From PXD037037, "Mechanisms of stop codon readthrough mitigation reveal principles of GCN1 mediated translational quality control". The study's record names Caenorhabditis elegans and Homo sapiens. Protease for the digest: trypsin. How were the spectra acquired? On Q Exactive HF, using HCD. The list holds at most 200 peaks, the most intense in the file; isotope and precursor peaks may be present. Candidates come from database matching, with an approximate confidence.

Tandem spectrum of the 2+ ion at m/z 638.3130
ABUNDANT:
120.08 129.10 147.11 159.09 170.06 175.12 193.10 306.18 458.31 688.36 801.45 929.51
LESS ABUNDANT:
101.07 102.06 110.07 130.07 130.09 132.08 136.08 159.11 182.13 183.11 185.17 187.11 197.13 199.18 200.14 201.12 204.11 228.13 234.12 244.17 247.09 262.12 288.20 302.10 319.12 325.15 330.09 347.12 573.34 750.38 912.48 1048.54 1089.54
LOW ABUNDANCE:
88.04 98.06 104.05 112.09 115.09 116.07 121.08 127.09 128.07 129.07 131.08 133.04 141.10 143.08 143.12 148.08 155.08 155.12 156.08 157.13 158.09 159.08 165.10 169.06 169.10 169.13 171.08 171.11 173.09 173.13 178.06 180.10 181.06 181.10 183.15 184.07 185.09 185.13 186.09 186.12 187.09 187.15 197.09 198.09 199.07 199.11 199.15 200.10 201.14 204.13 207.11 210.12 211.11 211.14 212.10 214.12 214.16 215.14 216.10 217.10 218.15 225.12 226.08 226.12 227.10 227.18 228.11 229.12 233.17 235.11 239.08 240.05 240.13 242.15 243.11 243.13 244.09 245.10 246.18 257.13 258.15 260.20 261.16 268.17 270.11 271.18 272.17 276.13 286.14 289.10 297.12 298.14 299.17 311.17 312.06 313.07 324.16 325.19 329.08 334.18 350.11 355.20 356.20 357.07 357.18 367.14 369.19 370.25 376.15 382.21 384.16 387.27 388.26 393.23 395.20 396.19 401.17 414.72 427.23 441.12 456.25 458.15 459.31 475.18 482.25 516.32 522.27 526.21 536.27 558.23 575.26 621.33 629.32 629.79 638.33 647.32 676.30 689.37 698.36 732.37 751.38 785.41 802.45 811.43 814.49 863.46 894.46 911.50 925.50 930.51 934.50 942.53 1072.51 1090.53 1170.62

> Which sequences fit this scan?
WC[Carbamidomethyl]QIDDAVLR
Confidence: 99%
Other contenders: -

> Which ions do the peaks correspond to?
88.04 (immonium D) | 101.07 (immonium Q) | 112.09 (immonium R-17) | 133.04 (immonium C(cam)) | 158.09 (y1-17) | 159.09 (immonium W) | 175.12 (y1) | 271.18 (y2-17) | 286.14 (int(DAV)) | 288.20 (y2) | 302.10 (int(DDA)) | 319.12 (a2) | 347.12 (b2) | 357.18 (int(QID)) | 370.25 (y3-17) | 387.27 (y3) | 401.17 (int(DDAV)) | 456.25 (y8-18^2) | 458.15 (b3-17) | 458.31 (y4) | 459.31 (y4 iso1) | 475.18 (b3) | 536.27 (y9-18^2) | 573.34 (y5) | 688.36 (y6) | 689.37 (y6 iso1) | 801.45 (y7) | 802.45 (y7 iso1) | 911.50 (y8-18) | 912.48 (y8-17) | 929.51 (y8) | 930.51 (y8 iso1) | 1072.51 (y9-17) | 1089.54 (y9)